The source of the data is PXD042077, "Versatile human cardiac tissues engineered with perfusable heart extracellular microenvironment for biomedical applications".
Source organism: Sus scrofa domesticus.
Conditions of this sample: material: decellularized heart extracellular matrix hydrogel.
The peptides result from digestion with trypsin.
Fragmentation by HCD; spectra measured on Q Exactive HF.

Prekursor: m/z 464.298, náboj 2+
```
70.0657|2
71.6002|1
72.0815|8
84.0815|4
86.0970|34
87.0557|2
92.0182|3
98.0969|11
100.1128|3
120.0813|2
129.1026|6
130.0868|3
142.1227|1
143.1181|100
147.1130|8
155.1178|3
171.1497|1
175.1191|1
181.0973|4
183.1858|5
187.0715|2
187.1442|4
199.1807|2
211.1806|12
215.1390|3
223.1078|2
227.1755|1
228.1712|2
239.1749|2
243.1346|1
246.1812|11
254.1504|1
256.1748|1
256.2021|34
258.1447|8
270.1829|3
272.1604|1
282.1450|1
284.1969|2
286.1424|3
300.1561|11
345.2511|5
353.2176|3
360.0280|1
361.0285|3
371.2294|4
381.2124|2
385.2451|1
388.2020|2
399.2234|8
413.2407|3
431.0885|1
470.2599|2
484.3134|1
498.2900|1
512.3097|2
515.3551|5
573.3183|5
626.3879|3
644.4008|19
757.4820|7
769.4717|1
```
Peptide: (cam)-LIEGLVVK (probable, 90%)
Mods: carbamidomethylation on the N-terminus
Formula: C43H78N10O12
Theoretical neutral mass: 926.5801 Da
Share of listed intensity explained: 74%
Cleavages seen: 7 of 7
Precursor neutral mass: 926.581 Da
Labelled peaks:
m/z 72.0815: imm V
m/z 84.0815: imm K-NH3
m/z 86.0970: imm L/I
m/z 129.1026: y1-H2O
m/z 130.0868: y1-NH3
m/z 143.1181: a1
m/z 147.1130: y1
m/z 187.0715: int(EG)
m/z 215.1390: int(IE-CO)
m/z 228.1712: y2-H2O
m/z 243.1346: int(IE)
m/z 246.1812: y2
m/z 256.2021: a2
m/z 270.1829: int(GLV)
m/z 282.1450: int(IEG-H2O)
m/z 284.1969: b2
m/z 300.1561: int(IEG)
m/z 345.2511: y3
m/z 385.2451: a3
m/z 399.2234: int(EGLV)
m/z 413.2407: b3
m/z 470.2599: b4
m/z 515.3551: y5
m/z 626.3879: y6-H2O
m/z 644.4008: y6
m/z 757.4820: y7